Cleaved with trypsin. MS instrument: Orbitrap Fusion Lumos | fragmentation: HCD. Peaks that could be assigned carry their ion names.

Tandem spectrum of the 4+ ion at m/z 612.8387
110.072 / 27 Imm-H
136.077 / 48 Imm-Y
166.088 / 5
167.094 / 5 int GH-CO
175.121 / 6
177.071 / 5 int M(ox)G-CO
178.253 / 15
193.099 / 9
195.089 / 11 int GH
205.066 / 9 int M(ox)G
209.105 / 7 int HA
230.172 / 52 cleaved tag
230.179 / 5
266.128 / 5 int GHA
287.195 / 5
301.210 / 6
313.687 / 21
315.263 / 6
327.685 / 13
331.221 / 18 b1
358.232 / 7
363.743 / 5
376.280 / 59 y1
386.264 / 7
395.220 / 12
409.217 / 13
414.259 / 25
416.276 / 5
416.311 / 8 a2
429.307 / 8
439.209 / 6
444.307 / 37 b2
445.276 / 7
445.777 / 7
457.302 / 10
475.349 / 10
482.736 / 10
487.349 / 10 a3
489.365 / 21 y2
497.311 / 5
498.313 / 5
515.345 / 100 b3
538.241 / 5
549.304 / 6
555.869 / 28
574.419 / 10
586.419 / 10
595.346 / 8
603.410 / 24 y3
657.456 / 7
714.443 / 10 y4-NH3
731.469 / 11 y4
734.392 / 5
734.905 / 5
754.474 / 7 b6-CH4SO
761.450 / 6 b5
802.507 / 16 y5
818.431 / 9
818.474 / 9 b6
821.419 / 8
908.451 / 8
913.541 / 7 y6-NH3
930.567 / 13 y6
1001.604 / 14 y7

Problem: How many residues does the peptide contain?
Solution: 19 amino acid residues.

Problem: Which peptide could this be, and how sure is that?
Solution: (tmt)-TIAVM(ox)GYGSQGHAQAQNLK(tmt)
Assignment confidence: 0.99

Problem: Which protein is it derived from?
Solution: Ketol-acid reductoisomerase (NADP(+)) (ilvC, B8FU98), residues 19 to 37.

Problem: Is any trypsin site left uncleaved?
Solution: No site was missed.